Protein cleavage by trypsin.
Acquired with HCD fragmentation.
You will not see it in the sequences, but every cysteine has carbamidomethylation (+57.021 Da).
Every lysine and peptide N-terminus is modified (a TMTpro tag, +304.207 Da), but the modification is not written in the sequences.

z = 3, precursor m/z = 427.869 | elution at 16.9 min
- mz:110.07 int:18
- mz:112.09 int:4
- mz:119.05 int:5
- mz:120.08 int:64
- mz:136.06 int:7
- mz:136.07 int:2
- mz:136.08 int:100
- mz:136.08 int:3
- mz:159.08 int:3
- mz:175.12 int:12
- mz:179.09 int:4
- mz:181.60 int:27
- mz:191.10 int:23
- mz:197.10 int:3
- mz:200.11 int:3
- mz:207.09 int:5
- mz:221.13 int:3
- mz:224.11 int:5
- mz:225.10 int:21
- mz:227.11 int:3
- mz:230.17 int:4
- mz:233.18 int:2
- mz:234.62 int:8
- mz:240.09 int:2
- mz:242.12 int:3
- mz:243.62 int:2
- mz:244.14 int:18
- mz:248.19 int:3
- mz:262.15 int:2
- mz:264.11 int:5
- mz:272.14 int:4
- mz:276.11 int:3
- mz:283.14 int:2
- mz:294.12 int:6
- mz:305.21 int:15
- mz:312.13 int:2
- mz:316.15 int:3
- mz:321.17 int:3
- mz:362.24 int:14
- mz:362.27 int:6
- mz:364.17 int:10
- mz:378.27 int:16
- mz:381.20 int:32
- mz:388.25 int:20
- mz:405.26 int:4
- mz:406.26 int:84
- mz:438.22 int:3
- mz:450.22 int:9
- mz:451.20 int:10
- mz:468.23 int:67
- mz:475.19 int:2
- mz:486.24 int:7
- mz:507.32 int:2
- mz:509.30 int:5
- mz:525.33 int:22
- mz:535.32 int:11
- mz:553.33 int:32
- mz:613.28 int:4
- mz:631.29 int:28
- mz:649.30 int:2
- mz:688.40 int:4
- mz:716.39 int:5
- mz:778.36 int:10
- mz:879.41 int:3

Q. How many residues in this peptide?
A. A total of 7 residues.

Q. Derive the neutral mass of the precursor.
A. The neutral mass is 1280.585 Da, from (m/z − 1.00728) × 3.

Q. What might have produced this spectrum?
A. TFYSHS(+79.97)R - 99%

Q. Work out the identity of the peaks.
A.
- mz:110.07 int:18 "imm. H"
- mz:112.09 int:4 "imm. R-NH3"
- mz:119.05 int:5 "n/a"
- mz:120.08 int:64 "imm. F"
- mz:136.06 int:7 "n/a"
- mz:136.07 int:2 "n/a"
- mz:136.08 int:100 "imm. Y"
- mz:136.08 int:3 "n/a"
- mz:159.08 int:3 "n/a"
- mz:175.12 int:12 "y1"
- mz:179.09 int:4 "n/a"
- mz:181.60 int:27 "n/a"
- mz:191.10 int:23 "y3-H3PO4++"
- mz:197.10 int:3 "internal SH-CO"
- mz:200.11 int:3 "n/a"
- mz:207.09 int:5 "internal SH-H2O"
- mz:221.13 int:3 "n/a"
- mz:224.11 int:5 "n/a"
- mz:225.10 int:21 "internal SH"
- mz:227.11 int:3 "n/a"
- mz:230.17 int:4 "n/a"
- mz:233.18 int:2 "n/a"
- mz:234.62 int:8 "y4-H3PO4++"
- mz:240.09 int:2 "y3++"
- mz:242.12 int:3 "n/a"
- mz:243.62 int:2 "n/a"
- mz:244.14 int:18 "y2-H3PO4"
- mz:248.19 int:3 "n/a"
- mz:262.15 int:2 "n/a"
- mz:264.11 int:5 "n/a"
- mz:272.14 int:4 "n/a"
- mz:276.11 int:3 "n/a"
- mz:283.14 int:2 "n/a"
- mz:294.12 int:6 "n/a"
- mz:305.21 int:15 "tag ion"
- mz:312.13 int:2 "n/a"
- mz:316.15 int:3 "y5-H3PO4++"
- mz:321.17 int:3 "n/a"
- mz:362.24 int:14 "n/a"
- mz:362.27 int:6 "n/a"
- mz:364.17 int:10 "n/a"
- mz:378.27 int:16 "a1"
- mz:381.20 int:32 "y3-H3PO4"
- mz:388.25 int:20 "n/a"
- mz:405.26 int:4 "n/a"
- mz:406.26 int:84 "b1"
- mz:438.22 int:3 "n/a"
- mz:450.22 int:9 "n/a"
- mz:451.20 int:10 "n/a"
- mz:468.23 int:67 "y4-H3PO4"
- mz:475.19 int:2 "n/a"
- mz:486.24 int:7 "n/a"
- mz:507.32 int:2 "n/a"
- mz:509.30 int:5 "n/a"
- mz:525.33 int:22 "a2"
- mz:535.32 int:11 "b2-H2O"
- mz:553.33 int:32 "b2"
- mz:613.28 int:4 "n/a"
- mz:631.29 int:28 "y5-H3PO4"
- mz:649.30 int:2 "n/a"
- mz:688.40 int:4 "a3"
- mz:716.39 int:5 "b3"
- mz:778.36 int:10 "y6-H3PO4"
- mz:879.41 int:3 "n/a"

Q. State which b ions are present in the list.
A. b1, b2 and b3.